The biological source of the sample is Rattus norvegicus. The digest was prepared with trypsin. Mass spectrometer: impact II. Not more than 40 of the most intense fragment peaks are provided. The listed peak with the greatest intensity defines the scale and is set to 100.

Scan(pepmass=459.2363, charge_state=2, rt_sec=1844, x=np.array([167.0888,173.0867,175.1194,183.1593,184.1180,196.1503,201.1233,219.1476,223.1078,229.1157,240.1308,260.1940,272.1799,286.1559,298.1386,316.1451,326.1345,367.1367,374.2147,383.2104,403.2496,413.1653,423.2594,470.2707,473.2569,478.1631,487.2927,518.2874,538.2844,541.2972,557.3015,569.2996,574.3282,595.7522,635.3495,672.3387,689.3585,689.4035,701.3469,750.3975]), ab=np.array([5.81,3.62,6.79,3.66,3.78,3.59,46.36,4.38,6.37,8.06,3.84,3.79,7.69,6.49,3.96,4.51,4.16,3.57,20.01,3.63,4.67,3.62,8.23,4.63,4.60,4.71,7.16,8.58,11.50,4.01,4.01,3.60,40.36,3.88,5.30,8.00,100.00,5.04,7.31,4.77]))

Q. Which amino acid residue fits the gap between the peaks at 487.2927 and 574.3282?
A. They sit 87.0355 apart, and that matches serine (S) (residue mass 87.0320).

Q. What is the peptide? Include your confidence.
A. DIDSLAQR
Estimated probability: 99%

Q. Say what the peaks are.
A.
  689.3585 y6
  201.1233 a2
  574.3282 y5
  374.2147 y3
  229.1157 b2
  672.3387 y6-NH3
  487.2927 y4
  175.1194 y1
  286.1559 y2-NH3
  470.2707 y4-NH3
  316.1451 a3
  326.1345 b3-H2O
  557.3015 y5-NH3
  413.1653 b4-H2O

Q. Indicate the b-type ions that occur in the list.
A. b2.

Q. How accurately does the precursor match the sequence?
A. By calculation the m/z is 459.2380, which means an error of -3.7 ppm.

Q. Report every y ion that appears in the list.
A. y1, y3, y4, y5 and y6.

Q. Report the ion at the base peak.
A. Peak at m/z 689.3585, assigned y6: the last 6 residues (DSLAQR), charge 1+.